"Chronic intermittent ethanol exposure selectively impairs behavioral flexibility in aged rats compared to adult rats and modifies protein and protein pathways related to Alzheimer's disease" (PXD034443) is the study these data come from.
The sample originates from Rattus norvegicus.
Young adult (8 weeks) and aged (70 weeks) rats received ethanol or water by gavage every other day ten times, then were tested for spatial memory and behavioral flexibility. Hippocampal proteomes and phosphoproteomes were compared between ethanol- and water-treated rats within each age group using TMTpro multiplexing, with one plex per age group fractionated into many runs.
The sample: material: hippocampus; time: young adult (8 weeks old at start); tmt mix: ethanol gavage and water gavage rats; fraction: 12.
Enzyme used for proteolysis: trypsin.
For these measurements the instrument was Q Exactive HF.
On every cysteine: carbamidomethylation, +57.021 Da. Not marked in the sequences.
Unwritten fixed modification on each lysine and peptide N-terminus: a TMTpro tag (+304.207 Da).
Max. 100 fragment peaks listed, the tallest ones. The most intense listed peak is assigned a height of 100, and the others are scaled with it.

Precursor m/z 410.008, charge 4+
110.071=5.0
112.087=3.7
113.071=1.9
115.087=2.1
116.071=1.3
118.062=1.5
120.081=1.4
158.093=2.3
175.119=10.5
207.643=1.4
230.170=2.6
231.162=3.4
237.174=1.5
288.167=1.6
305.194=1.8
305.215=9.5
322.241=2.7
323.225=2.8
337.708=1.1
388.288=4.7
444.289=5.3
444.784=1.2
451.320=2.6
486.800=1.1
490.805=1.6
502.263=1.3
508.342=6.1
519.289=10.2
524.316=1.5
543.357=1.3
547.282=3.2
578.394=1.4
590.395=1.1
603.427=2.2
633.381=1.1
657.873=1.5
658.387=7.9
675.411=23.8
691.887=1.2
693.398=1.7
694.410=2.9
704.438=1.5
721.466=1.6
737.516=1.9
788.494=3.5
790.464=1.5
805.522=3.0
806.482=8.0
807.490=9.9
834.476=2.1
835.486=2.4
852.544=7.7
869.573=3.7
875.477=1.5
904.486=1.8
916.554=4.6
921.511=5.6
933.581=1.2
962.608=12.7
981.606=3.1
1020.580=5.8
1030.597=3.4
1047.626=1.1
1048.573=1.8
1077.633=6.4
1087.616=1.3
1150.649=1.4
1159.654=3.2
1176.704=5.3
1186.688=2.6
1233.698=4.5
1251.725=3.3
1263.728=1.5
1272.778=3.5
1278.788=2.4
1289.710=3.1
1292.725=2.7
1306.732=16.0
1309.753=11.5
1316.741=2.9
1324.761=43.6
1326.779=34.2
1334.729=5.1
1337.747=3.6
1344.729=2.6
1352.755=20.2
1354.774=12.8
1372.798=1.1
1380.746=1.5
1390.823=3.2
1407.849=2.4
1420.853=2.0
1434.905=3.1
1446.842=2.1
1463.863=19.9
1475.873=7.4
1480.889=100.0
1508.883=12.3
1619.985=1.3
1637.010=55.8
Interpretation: RVDIQNKR (prob. 90%)
Formula: C58[13C]14H127N19[15N]4O19 | Cleavages seen: 7 of 7 | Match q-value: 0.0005 | From protein: Purine rich element binding protein A (Pura, A0A8I5YBE8) | Residues: 64-71 | Protein's organism: Rattus norvegicus | Precursor neutral mass: 1636.003 Da | Stretches of unproven order: none
Peak assignments: y1 at 175.12; y3 at 721.47; y5 at 962.61; y6 at 1077.63; y7 at 1176.70; b1²⁺ at 231.16; b3 at 675.41; b4 at 788.49; b5 at 916.55; b6 at 1030.60; y1-NH3 at 158.09; y2-NH3 at 590.40; y3-NH3 at 704.44; b2-NH3 at 543.36; b3-NH3 at 658.39; prec at 1637.01; Imm-R-NH3 at 112.09; intact tag at 305.22